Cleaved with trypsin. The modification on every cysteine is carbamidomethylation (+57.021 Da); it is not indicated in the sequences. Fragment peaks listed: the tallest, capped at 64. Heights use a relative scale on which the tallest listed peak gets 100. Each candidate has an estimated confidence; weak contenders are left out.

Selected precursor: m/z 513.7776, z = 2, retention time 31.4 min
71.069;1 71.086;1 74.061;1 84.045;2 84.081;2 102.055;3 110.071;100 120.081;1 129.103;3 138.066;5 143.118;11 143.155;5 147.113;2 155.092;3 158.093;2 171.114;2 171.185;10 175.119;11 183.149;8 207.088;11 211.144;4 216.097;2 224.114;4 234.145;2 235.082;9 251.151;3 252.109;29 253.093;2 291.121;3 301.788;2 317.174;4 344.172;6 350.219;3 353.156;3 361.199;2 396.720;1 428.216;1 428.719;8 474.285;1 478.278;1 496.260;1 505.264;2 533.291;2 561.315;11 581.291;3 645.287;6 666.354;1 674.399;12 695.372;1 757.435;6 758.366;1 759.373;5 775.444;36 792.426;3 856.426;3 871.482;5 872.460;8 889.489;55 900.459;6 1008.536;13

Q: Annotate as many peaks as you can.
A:
* 110.071 = immonium H
* 889.489 = y7
* 775.444 = y6
* 252.109 = b2
* 674.399 = y5
* 561.315 = y4
* 175.119 = y1
* 235.082 = b2-NH3
* 872.460 = y7-NH3
* 344.172 = y2-NH3
* 757.435 = y6-H2O
* 871.482 = y7-H2O
* 224.114 = a2
* 353.156 = b3
* 216.097 = internal-NT
* 361.199 = y2
* 158.093 = y1-NH3
* 505.264 = parent-NH3²⁺
* 74.061 = immonium T
* 474.285 = y3
* 666.354 = b6

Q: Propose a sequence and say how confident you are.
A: HNTLSLWR [99%]